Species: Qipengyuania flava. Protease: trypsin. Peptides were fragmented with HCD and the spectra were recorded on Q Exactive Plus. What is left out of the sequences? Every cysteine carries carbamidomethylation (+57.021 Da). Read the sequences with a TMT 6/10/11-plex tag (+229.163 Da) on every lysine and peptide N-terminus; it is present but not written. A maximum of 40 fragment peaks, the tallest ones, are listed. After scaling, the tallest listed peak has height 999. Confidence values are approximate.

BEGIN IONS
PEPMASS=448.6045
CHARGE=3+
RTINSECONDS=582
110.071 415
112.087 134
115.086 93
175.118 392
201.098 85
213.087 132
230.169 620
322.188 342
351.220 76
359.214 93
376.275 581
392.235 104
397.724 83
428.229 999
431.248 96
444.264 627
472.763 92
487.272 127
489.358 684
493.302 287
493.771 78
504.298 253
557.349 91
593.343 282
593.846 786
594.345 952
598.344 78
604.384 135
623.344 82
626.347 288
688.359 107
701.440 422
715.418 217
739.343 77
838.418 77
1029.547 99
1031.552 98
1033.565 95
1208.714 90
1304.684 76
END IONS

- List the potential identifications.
  1. EAGRPDIK (confident)

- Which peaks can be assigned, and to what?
  112.087 is Imm-R-17 | 230.169 is intact tag | 322.188 is b_4^2 | 351.220 is y_4^2 | 359.214 is b_1 | 376.275 is y_1 | 428.229 is b_6^2 | 487.272 is b_3 | 489.358 is y_2 | 493.302 is y_7^2 | 604.384 is y_3 | 626.347 is b_4-17 | 701.440 is y_4 | 838.418 is b_6-17

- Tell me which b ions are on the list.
  b1, b3, b4 and b6.

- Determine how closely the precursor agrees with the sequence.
  The theoretical value, m/z 448.6064, yields a relative error of -4.3 ppm.

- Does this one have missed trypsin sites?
  No, none.